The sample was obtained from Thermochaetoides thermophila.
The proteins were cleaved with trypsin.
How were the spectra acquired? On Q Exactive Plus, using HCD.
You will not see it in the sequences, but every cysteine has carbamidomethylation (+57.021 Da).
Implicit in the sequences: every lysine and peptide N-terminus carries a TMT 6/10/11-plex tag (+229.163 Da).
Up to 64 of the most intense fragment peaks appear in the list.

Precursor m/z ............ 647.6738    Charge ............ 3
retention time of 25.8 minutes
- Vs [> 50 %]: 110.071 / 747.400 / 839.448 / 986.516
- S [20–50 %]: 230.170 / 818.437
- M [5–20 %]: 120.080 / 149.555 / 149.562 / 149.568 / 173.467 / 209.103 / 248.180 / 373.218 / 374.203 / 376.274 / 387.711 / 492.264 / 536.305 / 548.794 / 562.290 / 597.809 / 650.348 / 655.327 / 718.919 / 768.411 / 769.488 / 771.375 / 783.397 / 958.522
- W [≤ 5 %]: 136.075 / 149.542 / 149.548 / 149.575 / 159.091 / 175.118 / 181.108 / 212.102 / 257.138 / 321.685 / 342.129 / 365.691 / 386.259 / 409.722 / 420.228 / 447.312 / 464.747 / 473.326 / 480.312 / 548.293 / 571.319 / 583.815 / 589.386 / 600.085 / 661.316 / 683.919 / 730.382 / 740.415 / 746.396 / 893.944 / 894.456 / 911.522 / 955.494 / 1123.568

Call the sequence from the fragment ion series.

With a charge of 3+, the precursor at m/z 647.6738 amounts to 1940.000 Da as a neutral molecule.

y ladder from the C-terminus, baseline water + proton = 19.018:
y1 376.274: +357.256 = K(+229.16)
y2 536.305: +160.031 = C(+57.02)
y3 650.348: +114.043 = N
y4 747.400: +97.052 = P
y5 818.437: +71.037 = A
y6 955.494: +137.057 = H
Difference between MH+ and the last y ion: 985.51 = a gap, left open

From the N-terminus, the b series, with one proton (1.007) as its origin:
b2 492.264: +491.257 = a gap (could be D + F, or M + M, after taking off the terminal +229.16, in either order)
b3 655.327: +163.063 = Y
b4 768.411: +113.084 = L/I
b5 839.448: +71.037 = A
b6 986.516: +147.068 = F
b7 1123.568: +137.052 = H

Reading, N- to C-terminus: <gap 491.257>YLAFHAPNCK (unresolved stretches are given as masses). Any L could be I.

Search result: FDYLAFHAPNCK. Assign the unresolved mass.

(tmt)-FD accounts for the 491.257 gap (calc. 491.258).
The whole peptide comes to 1940.002 Da, against 1940.000 measured.

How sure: very strong, 99%
Fragment annotation:
376.274 y1
536.305 y2
650.348 y3
747.400 y4
374.203 y4^2
818.437 y5
409.722 y5^2
955.494 y6
492.264 b2
655.327 b3
768.411 b4
839.448 b5
986.516 b6
1123.568 b7
562.290 b7^2
597.809 b8^2
365.691 y4-NH3^2
740.415 a4
958.522 a6
181.108 internal HA-CO
209.103 internal HA
212.102 internal PN
110.071 imm(H)
120.080 imm(F)
136.075 imm(Y)
230.170 intact tag